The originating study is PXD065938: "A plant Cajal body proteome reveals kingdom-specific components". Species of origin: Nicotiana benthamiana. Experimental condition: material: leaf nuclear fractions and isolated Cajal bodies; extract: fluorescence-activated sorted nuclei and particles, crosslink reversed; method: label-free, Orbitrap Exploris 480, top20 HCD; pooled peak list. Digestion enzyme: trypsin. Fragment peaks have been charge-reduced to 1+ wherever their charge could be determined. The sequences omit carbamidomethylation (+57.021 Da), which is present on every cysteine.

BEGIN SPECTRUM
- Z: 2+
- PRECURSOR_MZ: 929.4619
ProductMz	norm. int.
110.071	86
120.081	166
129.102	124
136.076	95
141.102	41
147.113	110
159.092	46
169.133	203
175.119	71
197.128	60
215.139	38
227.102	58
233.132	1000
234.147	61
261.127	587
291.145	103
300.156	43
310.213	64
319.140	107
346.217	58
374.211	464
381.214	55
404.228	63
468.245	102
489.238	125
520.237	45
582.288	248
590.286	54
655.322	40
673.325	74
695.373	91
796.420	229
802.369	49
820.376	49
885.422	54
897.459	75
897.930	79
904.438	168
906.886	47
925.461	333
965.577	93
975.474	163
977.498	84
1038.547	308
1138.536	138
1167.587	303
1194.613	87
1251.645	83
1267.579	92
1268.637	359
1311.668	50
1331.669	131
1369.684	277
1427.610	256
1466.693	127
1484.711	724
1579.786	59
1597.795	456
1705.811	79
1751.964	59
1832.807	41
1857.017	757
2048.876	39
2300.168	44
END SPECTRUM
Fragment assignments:
m/z 147.11: y1 +K
m/z 234.15: y2 +S
m/z 381.21: y3 +F
m/z 468.25: y4 +S
m/z 582.29: y5 +N
m/z 695.37: y6 +I
m/z 796.42: y7 +T
m/z 925.46: y8 +E
m/z 1038.55: y9 +I
m/z 1167.59: y10 +E
m/z 1268.64: y11 +T
m/z 1369.68: y12 +T
m/z 1484.71: y13 +D
m/z 1597.80: y14 +I
m/z 261.13: b2 +M(+15.99)I
m/z 374.21: b3 +I
m/z 489.24: b4 +D
m/z 590.29: b5 +T
m/z 820.38: b7 +TE
m/z 129.10: y1-H2O
m/z 1466.69: y13-H2O
m/z 1579.79: y14-H2O
m/z 197.13: b2-CH4SO
m/z 310.21: b3-CH4SO
m/z 673.33: b6-H2O
m/z 802.37: b7-H2O
m/z 233.13: a2
m/z 346.22: a3
m/z 897.46: parent-CH4SO^2+
m/z 215.14: internal TI
m/z 120.08: imm(F)
Best match: M(+15.99)IIDTTEIETINSFSK 99%
PTMs: oxidation on M1 | Chemical formula: C80H132N18O30S | Mass error: +0.8 ppm | Matched intensity: 66% | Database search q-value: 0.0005